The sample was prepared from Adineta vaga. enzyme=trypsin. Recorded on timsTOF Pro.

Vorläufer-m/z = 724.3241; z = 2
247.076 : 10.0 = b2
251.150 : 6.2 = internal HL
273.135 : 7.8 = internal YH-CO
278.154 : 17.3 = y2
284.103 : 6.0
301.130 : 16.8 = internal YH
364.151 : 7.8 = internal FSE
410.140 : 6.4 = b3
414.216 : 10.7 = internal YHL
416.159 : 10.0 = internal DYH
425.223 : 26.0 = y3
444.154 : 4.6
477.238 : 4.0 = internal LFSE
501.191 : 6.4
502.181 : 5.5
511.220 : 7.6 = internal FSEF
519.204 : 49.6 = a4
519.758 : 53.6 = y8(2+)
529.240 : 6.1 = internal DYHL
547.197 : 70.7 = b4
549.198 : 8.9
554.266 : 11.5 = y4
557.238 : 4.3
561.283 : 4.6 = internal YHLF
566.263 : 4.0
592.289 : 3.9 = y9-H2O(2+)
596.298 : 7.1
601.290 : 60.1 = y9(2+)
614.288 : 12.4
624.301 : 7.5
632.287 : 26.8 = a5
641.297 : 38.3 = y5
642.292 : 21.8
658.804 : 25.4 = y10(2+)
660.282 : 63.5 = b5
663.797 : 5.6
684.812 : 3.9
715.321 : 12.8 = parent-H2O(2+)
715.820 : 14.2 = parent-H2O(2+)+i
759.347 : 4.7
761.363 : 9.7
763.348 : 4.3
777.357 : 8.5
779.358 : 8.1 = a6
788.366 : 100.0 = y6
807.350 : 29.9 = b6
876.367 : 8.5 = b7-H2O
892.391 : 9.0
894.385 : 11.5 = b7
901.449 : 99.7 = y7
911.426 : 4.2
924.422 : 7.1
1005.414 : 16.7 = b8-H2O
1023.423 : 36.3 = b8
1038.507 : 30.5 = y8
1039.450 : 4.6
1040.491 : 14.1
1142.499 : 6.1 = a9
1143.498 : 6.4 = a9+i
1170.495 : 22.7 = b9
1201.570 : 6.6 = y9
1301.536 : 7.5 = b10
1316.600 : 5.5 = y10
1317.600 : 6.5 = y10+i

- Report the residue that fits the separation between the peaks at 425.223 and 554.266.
  Observed 129.043, residue mass 129.043, matched to glutamate (E).

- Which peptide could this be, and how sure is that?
  MDYHLFSEFMK [near certain, 99%]

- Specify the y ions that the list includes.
  y2, y3, y4, y5, y6, y7, y8, y9 and y10.

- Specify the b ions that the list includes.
  b2, b3, b4, b5, b6, b7, b8, b9 and b10.

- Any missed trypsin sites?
  No.

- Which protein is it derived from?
  EF-hand domain-containing protein (EDS130_LOCUS7096, A0A814GRF2, Adineta ricciae), residues 163 to 173 (shared; other genes: 1).